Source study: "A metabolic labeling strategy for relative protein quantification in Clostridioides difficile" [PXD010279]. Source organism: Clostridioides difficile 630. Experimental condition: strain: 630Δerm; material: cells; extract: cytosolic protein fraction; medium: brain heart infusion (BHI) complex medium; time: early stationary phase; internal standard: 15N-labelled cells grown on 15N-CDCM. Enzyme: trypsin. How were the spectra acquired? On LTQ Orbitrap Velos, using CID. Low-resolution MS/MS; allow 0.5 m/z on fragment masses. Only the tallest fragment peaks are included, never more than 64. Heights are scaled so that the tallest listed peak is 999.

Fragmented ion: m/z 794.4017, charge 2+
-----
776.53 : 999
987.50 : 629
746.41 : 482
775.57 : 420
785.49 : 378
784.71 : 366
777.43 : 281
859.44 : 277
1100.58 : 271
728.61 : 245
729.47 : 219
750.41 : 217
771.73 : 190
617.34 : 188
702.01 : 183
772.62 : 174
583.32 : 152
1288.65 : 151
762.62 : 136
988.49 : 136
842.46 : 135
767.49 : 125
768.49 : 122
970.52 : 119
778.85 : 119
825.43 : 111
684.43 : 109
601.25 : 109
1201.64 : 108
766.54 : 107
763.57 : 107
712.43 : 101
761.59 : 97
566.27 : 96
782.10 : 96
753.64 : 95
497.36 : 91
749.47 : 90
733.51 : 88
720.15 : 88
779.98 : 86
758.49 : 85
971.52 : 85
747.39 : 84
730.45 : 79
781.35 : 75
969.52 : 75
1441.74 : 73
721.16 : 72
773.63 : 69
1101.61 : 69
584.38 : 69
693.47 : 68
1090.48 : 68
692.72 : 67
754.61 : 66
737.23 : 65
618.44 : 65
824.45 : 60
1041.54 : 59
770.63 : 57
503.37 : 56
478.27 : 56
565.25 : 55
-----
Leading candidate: NANSTIQIENNELK (0.99)
Calculated mass: 1586.7900 Da; Error: -0.7 ppm; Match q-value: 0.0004; Source protein: Alpha-amylase (CD630_08860, Q18A77); Position in protein: 594-607; Species: Clostridioides difficile; Measured neutral mass: 1586.789 Da; Residues whose order the peaks leave open: N1-A2, N11-L13
What each peak is:
-----
776.53 : 999 <n/a>
987.50 : 629 <y8>
746.41 : 482 <y6>
775.57 : 420 <n/a>
785.49 : 378 <prec-H2O²⁺>
784.71 : 366 <n/a>
777.43 : 281 <n/a>
859.44 : 277 <y7>
1100.58 : 271 <y9>
728.61 : 245 <n/a>
729.47 : 219 <n/a>
750.41 : 217 <n/a>
771.73 : 190 <n/a>
617.34 : 188 <y5>
702.01 : 183 <y12²⁺>
772.62 : 174 <n/a>
583.32 : 152 <b6-H2O>
1288.65 : 151 <y11>
762.62 : 136 <n/a>
988.49 : 136 <y8 13C>
842.46 : 135 <b8>
767.49 : 125 <n/a>
768.49 : 122 <n/a>
970.52 : 119 <y8-NH3>
778.85 : 119 <n/a>
825.43 : 111 <b8-NH3>
684.43 : 109 <n/a>
601.25 : 109 <b6>
1201.64 : 108 <y10>
766.54 : 107 <n/a>
763.57 : 107 <n/a>
712.43 : 101 <n/a>
761.59 : 97 <n/a>
566.27 : 96 <n/a>
782.10 : 96 <n/a>
753.64 : 95 <n/a>
497.36 : 91 <n/a>
749.47 : 90 <n/a>
733.51 : 88 <n/a>
720.15 : 88 <n/a>
779.98 : 86 <n/a>
758.49 : 85 <n/a>
971.52 : 85 <n/a>
747.39 : 84 <y6 13C>
730.45 : 79 <n/a>
781.35 : 75 <n/a>
969.52 : 75 <y8-H2O>
1441.74 : 73 <b13>
721.16 : 72 <n/a>
773.63 : 69 <n/a>
1101.61 : 69 <y9 13C>
584.38 : 69 <n/a>
693.47 : 68 <n/a>
1090.48 : 68 <n/a>
692.72 : 67 <n/a>
754.61 : 66 <n/a>
737.23 : 65 <n/a>
618.44 : 65 <y5 13C>
824.45 : 60 <b8-H2O>
1041.54 : 59 <n/a>
770.63 : 57 <n/a>
503.37 : 56 <y4>
478.27 : 56 <n/a>
565.25 : 55 <n/a>
-----